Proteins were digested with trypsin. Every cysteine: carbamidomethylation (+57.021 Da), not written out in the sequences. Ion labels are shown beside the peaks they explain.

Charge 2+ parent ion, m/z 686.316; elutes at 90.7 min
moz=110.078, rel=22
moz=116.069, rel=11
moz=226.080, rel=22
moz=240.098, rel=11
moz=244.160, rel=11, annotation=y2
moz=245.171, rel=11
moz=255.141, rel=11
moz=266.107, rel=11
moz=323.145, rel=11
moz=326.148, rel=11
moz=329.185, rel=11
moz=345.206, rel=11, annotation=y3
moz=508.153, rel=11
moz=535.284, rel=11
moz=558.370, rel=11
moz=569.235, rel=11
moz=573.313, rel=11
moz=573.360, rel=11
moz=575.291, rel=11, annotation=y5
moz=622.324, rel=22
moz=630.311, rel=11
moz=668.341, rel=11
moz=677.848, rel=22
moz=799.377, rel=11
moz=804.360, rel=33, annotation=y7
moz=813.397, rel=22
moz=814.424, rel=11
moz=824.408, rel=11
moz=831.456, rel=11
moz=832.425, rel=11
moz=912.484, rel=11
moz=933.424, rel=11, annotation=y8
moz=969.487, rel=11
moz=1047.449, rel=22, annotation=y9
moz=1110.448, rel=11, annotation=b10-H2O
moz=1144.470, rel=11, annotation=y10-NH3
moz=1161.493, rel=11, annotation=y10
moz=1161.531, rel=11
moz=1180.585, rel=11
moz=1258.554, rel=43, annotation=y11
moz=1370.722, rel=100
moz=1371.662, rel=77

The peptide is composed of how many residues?
The peptide is 12 residues long.

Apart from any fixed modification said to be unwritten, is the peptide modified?
Nope.

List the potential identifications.
1. IPNNENDTETPK (90%)

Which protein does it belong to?
Chemotaxis regulatory protein ChePep (chePep, O25089, Helicobacter pylori), residues 425 to 436.

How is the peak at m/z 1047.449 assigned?
m/z 1047.449 corresponds to y9, i.e. the last 9 residues (NENDTETPK), charge 1+.

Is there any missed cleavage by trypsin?
No, none.

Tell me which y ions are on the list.
y2, y3, y5, y7, y8, y9, y10 and y11.